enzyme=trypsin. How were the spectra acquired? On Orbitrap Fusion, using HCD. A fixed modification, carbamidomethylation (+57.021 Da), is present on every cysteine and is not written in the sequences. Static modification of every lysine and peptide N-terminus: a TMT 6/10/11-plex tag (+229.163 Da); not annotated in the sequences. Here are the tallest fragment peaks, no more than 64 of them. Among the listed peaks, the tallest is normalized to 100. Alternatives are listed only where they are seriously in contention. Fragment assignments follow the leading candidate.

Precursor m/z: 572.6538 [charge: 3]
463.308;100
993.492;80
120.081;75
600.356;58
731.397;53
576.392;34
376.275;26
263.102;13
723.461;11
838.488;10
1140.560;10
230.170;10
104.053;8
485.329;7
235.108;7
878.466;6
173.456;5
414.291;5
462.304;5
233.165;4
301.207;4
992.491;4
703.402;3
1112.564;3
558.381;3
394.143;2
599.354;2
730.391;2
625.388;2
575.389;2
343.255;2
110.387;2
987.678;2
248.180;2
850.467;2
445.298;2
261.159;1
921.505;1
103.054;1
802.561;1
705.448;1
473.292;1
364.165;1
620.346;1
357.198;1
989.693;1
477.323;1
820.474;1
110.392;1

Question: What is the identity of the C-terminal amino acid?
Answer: K = lysine.

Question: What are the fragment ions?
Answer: y1 (376.275) | y2 (463.308) | y3 (576.392) | y4 (723.461) | y5 (838.488) | b1 (301.207) | b2 (414.291) | b3 (485.329) | b4 (600.356) | b5 (731.397) | b6 (878.466) | b7 (993.492) | b8 (1140.560) | y2-H2O (445.298) | y3-H2O (558.381) | y4-H2O (705.448) | y5-H2O (820.474) | a5 (703.402) | a6 (850.467) | a8 (1112.564) | internal FL-CO (233.165) | internal FD-CO (235.108) | internal FL (261.159) | internal FD (263.102) | internal DMF (394.143) | M immonium (104.053) | F immonium (120.081) | cleaved tag (230.170)

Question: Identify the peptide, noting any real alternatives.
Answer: ALADMFDFLSK, 99%

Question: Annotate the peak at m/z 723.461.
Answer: It is y4 at m/z 723.461: the last 4 residues (FLSK), charge 1+.

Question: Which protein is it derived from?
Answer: Cilia- and flagella-associated protein 91 (CFAP91, Q7Z4T9), residues 575 to 585.

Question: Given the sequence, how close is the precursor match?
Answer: We calculate m/z 572.6529, so the error is +1.5 ppm.

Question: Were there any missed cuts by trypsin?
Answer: There are none.